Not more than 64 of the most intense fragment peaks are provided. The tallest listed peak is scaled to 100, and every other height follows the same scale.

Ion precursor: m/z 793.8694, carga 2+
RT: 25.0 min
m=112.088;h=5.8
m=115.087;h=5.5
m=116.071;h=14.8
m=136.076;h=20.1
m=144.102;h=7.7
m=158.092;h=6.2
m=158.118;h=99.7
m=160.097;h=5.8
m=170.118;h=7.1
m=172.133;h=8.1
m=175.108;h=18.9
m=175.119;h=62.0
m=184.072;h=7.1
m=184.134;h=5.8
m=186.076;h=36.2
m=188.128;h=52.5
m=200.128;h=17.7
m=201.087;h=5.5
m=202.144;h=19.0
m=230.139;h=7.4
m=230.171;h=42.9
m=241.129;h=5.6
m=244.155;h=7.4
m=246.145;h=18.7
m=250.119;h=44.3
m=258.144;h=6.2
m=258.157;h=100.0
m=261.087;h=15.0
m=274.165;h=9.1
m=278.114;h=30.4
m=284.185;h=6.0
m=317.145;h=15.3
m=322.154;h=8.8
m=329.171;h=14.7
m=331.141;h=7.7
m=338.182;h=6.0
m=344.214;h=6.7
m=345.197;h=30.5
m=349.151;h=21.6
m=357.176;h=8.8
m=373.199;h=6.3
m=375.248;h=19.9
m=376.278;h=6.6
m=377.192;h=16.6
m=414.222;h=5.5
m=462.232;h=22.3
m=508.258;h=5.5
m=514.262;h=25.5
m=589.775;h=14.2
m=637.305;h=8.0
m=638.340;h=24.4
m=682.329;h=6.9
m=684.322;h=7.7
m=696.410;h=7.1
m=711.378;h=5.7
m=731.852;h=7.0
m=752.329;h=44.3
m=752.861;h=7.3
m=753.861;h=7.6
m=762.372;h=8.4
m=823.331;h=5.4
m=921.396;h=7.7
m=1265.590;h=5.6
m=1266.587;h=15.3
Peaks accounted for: 175.119 is y(1)+ +R | 322.154 is y(2)+ +M[Oxidation] | 345.197 is b(1)+ +[TMT6plex]-D | 508.258 is b(2)+ +Y | 637.305 is b(3)+ +E | 752.329 is b(4)+ +D | 1265.590 is b(8)+ | 158.092 is y(1)-NH3+ | 258.157 is y(2)-CH4SO+ | 112.088 is imm(R-NH3) | 136.076 is imm(Y) | 230.171 is whole tag
Peptide: [TMT6plex]-DYEDLREDM[Oxidation]R (confident)
PTMs: a TMT 6/10/11-plex tag on the N-terminus and oxidation on M9 | Calculated mass: 1585.7245 Da | Precursor mass error: -0.2 ppm | Share of listed intensity explained: 31% | Backbone bonds with an ion: 6 of 9 | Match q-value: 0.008 | Protein: Laminin subunit gamma-1 (Lamc1, P02468) | Protein's organism: Mus musculus | Neutral mass: 1585.724 Da | Residues the ladder does not order: L5-D8

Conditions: Organism(s): Mus musculus. Conditions of this sample: strain: C57BL/6 background; material: tibialis anterior muscle; health: mixed: healthy and Duchenne muscular dystrophy models; multiplexed genotypes: wild type, mdx, mdx52 (3 mice each); fraction: IEF fraction 17. Digestion of the proteins employed trypsin. These are HCD spectra acquired on Q Exactive.